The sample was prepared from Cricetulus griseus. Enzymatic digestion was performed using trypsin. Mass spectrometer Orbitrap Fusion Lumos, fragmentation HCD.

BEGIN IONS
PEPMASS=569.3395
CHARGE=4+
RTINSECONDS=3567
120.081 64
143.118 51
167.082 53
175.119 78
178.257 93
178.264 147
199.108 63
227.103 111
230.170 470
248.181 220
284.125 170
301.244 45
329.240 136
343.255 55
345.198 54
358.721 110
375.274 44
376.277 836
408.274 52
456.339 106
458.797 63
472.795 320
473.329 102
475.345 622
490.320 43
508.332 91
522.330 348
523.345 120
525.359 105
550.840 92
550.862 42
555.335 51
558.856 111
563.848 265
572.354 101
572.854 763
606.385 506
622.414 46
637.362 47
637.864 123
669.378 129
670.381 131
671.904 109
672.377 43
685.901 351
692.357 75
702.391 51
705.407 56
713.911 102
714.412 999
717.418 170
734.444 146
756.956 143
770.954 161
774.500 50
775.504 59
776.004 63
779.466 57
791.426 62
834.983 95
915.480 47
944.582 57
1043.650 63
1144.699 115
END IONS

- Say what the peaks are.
  y1 +K[+229.1629] (376.277), y2 +V (475.345), y3 +M (606.385), y4 +Q (734.444), b1 +[+229.1629]-D (345.198), b3++ +LK[+229.1629] (408.274), b4 +E (944.582), b4++ (472.795), b5 +V (1043.650), b5++ (522.330), b6 +T (1144.699), b6++ (572.854), b8++ +PE (685.901), b9++ +G (714.412), b10++ +L (770.954), b11++ +Q (834.983), y4-NH3 (717.418), b6-H2O++ (563.848), b9-H2O++ (705.407), int. TP (199.108), int. PE (227.103), int. PEG (284.125), cleaved tag (230.170)

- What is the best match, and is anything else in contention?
  [+229.1629]-DLK[+229.1629]EVTPEGLQMVK[+229.1629]
Match probability: 99%

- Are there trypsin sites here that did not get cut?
  The missed-cleavage count is 1, with no cut after K3.

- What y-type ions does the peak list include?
  y1, y2, y3 and y4.